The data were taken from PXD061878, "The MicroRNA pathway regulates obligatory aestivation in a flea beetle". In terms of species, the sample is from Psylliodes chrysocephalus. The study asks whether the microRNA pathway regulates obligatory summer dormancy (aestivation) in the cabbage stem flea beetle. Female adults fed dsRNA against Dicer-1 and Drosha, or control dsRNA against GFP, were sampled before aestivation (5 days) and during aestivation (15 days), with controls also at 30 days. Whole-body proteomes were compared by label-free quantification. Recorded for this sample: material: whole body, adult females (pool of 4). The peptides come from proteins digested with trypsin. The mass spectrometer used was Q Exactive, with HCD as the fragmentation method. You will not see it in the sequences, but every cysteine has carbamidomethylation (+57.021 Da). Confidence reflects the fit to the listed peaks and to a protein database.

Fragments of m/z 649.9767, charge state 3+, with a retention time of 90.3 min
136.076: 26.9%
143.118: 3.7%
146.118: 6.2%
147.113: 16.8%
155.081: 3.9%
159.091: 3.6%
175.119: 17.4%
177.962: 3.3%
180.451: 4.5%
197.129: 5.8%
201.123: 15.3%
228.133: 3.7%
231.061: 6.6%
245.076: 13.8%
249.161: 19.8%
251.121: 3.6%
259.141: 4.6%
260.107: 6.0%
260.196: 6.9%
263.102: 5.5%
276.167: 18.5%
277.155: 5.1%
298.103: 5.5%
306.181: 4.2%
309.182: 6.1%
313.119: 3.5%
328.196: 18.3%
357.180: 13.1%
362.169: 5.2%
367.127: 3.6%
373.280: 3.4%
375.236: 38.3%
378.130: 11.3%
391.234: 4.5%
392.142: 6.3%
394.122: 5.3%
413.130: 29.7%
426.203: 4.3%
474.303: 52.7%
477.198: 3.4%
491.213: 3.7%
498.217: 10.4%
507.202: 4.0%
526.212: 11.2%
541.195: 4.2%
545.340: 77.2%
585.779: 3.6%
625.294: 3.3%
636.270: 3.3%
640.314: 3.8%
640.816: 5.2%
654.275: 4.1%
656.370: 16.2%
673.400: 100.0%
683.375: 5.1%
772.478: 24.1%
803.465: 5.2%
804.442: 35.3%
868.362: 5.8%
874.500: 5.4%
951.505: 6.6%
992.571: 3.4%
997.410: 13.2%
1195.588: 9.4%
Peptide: LYDDFVDEFMQAVVTR - 99%
Chemical formula: C88H130N20O28S
Calculated monoisotopic mass: 1946.9084 Da
Matched intensity: 72%
From protein: Malic enzyme (PSYICH_LOCUS2611, A0A9P0CCI7)
Organism: Psylliodes chrysocephalus
Order taken from the database: L1-Y2
Peak annotations:
- 136.076: immonium Y
- 175.119: y1
- 201.123: int VT
- 231.061: int DD
- 245.076: int DE
- 249.161: a2
- 259.141: b2-H2O
- 260.107: int MQ
- 263.102: int DF
- 276.167: y2
- 277.155: b2
- 328.196: y6-H2O(2+)
- 362.169: int DFV
- 375.236: y3
- 378.130: int DDF
- 392.142: int DEF
- 394.122: int YDD
- 474.303: y4
- 477.198: int DDFV
- 491.213: int FVDE
- 507.202: b4
- 541.195: int YDDF
- 545.340: y5
- 636.270: b5-H2O
- 654.275: b5
- 656.370: y6-NH3
- 673.400: y6
- 804.442: y7
- 868.362: b7
- 951.505: y8
- 997.410: b8
- 1195.588: y10